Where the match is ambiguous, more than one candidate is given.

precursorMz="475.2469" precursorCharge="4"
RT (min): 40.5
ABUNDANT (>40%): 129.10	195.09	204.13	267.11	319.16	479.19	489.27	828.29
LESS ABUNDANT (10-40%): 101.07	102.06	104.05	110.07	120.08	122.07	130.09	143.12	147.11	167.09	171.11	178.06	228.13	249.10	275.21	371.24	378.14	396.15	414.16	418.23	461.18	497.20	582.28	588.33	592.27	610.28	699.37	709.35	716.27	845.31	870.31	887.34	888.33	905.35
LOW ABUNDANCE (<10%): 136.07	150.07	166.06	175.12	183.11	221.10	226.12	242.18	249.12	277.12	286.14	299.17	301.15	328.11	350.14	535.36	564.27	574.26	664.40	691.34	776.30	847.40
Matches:
- GHPDDKELADGVEFIKK (fairly high, 90%)
Modified residues: none; Calculated mass: 1896.9581 Da; Intensity explained: 24%; Bonds covered: 5 of 16; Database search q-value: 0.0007; Neutral mass: 1896.958 Da; Order not shown by the fragments: G1-H2, P3-V12, F14-I15
Fragment matches: 102.06 -> immonium E | 110.07 -> immonium H | 120.08 -> immonium F | 129.10 -> y1-H2O | 130.09 -> y1-NH3 | 147.11 -> y1 | 167.09 -> a2 | 195.09 -> b2 | 275.21 -> y2 | 535.36 -> y4 | 664.40 -> y5
Further peaks fit a co-eluting peptide: EHETIVQVAVDGK/3 at m/z 475.58, with 204.13 -> y2 | 267.11 -> b2 | 319.16 -> y3 | 396.15 -> b3 | 418.23 -> y4 | 489.27 -> y5 | 497.20 -> b4 | 588.33 -> y6 | 610.28 -> b5 | 709.35 -> b6

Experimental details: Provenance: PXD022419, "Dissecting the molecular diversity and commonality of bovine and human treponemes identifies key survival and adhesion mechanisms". Proteolytic enzyme: trypsin. Spectra from Q Exactive.